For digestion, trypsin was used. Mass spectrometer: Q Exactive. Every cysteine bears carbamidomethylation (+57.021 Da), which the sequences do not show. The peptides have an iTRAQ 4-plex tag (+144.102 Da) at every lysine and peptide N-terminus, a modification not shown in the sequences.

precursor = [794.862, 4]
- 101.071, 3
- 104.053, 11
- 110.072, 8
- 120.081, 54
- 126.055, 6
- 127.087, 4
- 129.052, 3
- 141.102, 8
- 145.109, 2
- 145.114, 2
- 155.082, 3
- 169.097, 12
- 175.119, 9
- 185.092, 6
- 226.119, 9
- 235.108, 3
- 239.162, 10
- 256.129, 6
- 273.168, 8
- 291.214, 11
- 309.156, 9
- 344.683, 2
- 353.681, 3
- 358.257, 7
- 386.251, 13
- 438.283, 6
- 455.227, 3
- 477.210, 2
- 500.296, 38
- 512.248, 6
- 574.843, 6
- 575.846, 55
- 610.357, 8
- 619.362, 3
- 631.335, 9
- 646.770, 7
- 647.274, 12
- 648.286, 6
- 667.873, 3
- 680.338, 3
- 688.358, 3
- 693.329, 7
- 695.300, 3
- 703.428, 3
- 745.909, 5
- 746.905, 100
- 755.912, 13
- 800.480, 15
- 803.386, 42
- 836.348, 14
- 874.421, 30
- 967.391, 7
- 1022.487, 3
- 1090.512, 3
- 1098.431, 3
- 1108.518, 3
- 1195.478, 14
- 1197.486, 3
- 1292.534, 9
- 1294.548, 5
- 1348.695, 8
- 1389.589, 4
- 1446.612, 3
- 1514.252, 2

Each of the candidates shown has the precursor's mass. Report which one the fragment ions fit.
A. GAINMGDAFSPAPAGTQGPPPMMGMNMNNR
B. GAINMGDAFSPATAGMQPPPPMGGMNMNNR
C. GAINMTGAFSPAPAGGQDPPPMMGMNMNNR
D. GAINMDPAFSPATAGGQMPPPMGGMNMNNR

Candidate A, GAINMGDAFSPAPAGTQGPPPMMGMNMNNR. Matched fragment ions of the b and y series: 19 for A, 11 for B, 14 for C and 8 for D.

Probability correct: 99%
Fragment ions: [(101.071, "Q immonium"), (104.053, "M immonium"), (120.081, "F immonium"), (127.087, "int(GP-CO)"), (141.102, "int(PA-CO)"), (145.109, "whole tag"), (155.082, "int(GP)"), (169.097, "int(PA)"), (175.119, "y1"), (185.092, "int(SP)"), (226.119, "int(PAG)"), (235.108, "int(FS)"), (256.129, "int(SPA)"), (273.168, "b2"), (358.257, "a3"), (386.251, "b3"), (455.227, "int(PAGTQ)"), (500.296, "b4"), (512.248, "int(PAGTQG)"), (631.335, "b5"), (646.770, "y11 2+"), (648.286, "y5"), (688.358, "b6"), (695.300, "y12 2+"), (803.386, "b7"), (836.348, "y7"), (874.421, "b8"), (967.391, "y8"), (1090.512, "b10-H2O"), (1098.431, "y9"), (1108.518, "b10"), (1195.478, "y10"), (1292.534, "y11"), (1389.589, "y12"), (1446.612, "y13")]